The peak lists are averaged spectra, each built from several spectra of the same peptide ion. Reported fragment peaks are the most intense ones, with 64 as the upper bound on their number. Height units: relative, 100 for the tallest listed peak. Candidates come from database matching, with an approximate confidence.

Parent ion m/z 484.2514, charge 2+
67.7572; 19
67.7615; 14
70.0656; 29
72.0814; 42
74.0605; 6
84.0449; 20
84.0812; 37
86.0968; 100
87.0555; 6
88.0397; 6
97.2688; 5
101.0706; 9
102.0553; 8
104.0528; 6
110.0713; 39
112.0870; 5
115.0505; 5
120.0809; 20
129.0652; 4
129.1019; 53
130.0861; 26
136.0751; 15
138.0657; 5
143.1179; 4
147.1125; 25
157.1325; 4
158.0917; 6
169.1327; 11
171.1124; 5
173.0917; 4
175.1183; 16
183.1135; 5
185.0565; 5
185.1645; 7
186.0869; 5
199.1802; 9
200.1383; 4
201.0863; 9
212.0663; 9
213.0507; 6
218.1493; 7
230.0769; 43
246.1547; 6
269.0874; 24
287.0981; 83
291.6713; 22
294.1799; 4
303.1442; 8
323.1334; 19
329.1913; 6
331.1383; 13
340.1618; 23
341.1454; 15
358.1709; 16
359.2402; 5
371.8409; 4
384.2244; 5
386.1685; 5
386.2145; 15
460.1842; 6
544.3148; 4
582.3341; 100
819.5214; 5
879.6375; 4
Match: DNGVPVGPGR (99%)
Mods: none; Chemical formula: C40H66N14O14; Theoretical neutral mass: 966.4883 Da; Share of listed intensity explained: 42%; Protein match: DNA polymerase III subunit alpha (dnaE, P10443); Protein positions: 353-362; Organism: Escherichia coli
Explained peaks: y6 582.3341; b3 287.0981; b2 230.0769; imm V 72.0814; imm P 70.0656; b3-H2O 269.0874; y6++ 291.6713; y1 175.1183; a4 358.1709; y4 386.2145; b2-H2O 212.0663; imm N 87.0555; a1 88.0397; y1-NH3 158.0917; y3 329.1913; b2-NH3 213.0507; imm R-NH3 112.0870; b4 386.1685

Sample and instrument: The sample under study is from Escherichia coli. Fragmentation by HCD.